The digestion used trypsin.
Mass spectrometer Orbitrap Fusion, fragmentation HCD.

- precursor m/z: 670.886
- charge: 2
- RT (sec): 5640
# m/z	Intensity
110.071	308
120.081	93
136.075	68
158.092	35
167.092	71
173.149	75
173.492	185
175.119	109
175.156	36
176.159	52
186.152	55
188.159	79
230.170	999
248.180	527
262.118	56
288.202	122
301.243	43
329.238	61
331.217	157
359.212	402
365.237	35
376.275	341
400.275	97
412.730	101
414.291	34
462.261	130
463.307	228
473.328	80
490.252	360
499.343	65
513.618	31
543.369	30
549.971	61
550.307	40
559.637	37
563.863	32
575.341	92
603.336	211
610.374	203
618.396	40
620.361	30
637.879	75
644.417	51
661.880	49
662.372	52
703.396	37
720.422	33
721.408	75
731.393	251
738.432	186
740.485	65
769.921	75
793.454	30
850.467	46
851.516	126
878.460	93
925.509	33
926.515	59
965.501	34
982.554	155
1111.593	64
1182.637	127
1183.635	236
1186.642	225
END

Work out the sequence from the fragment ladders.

The precursor's neutral mass is 1339.757 Da, given m/z 670.886 and charge 2+.

y ladder, read from the C-terminal end, beginning with water plus a proton (19.018):
y1 376.275: +357.257 = K(+229.16)
y2 463.307: +87.032 = S
y3 610.374: +147.067 = F
y4 738.432: +128.058 = Q
y5 851.516: +113.084 = L/I
y6 982.554: +131.038 = M
MH+ exceeds the last y ion by 358.21, corresponding to E with the terminal +229.16

b ladder, starting at 1.007 for a proton, read from the N-terminus:
b1 359.212: +358.205 = E with the terminal +229.16
b2 490.252: +131.040 = M
b3 603.336: +113.084 = L/I
b4 731.393: +128.057 = Q
b5 878.460: +147.067 = F
b6 965.501: +87.041 = S
End of the b ladder to MH+ - H2O: 357.25 = K(+229.16)

For the matched peptide, [+229.1629]-EMIQFSK[+229.1629], the calculated mass is 1339.758 Da. Note that the steps do not separate L from I.

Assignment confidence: near certain, 99%
Annotation: imm(F) = 120.081; intact tag = 230.170; a1 = 331.217; b1 = 359.212; y1 = 376.275; a2 = 462.261; y2 = 463.307; b2 = 490.252; a3 = 575.341; b3 = 603.336; y3 = 610.374; parent-18^2+ = 661.880; parent-17^2+ = 662.372; a4 = 703.396; y4-18 = 720.422; y4-17 = 721.408; b4 = 731.393; y4 = 738.432; a5 = 850.467; y5 = 851.516; b5 = 878.460; b6 = 965.501; y6 = 982.554